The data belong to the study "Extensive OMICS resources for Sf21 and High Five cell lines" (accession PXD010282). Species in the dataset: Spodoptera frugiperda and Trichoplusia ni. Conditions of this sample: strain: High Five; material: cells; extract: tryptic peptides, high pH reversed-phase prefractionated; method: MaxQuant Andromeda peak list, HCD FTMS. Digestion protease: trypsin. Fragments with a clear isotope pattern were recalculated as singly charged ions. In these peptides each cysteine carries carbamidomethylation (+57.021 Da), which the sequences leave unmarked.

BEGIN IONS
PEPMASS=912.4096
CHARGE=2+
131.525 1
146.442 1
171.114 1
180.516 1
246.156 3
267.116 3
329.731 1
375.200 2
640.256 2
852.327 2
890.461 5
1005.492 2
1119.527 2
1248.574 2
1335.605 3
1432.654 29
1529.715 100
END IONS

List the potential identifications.
MYPPSENDSSELVEAR - 0.99

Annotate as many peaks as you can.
[(1529.72, "y14"), (1432.65, "y13"), (890.46, "y8"), (246.16, "y2"), (267.12, "a2"), (1335.61, "y12"), (640.26, "internal PPSEND"), (1005.49, "y9"), (1119.53, "y10"), (1248.57, "y11"), (375.20, "y3")]

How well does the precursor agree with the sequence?
Against the calculated m/z of 912.4094, the error is +0.2 ppm.